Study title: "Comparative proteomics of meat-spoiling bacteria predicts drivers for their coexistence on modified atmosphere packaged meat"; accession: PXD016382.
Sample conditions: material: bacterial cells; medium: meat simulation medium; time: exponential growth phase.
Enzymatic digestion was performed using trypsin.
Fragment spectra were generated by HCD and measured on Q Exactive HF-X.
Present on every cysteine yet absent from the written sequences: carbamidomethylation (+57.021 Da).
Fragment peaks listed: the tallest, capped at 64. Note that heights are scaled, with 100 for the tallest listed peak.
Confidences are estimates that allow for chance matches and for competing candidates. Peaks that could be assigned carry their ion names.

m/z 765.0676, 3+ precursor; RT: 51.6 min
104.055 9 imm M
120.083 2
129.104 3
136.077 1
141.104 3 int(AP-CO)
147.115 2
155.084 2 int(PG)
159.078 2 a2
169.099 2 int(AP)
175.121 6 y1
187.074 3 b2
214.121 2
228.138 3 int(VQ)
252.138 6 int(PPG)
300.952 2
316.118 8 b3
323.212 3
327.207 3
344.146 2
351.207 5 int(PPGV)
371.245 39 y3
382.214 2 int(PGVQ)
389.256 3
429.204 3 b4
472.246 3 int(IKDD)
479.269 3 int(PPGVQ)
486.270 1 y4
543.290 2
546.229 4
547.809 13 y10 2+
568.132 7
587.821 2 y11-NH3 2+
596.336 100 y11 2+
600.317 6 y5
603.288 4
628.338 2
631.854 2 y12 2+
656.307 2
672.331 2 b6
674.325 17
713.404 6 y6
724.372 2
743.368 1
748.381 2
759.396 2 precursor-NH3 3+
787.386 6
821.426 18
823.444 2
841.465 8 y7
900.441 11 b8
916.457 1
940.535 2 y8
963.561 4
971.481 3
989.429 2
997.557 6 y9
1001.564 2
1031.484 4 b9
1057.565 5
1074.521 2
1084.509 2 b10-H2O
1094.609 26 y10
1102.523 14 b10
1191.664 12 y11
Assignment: DAEIKDDLMAPPGVQINDPVR (confident)
Modifications: none
Precursor error: +17.0 ppm
Matched intensity: 74%
Bond coverage: 16 of 20
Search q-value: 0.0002
Order not fixed by the main ion series: D1-A2, K5-D6, D7-L8, P19-V20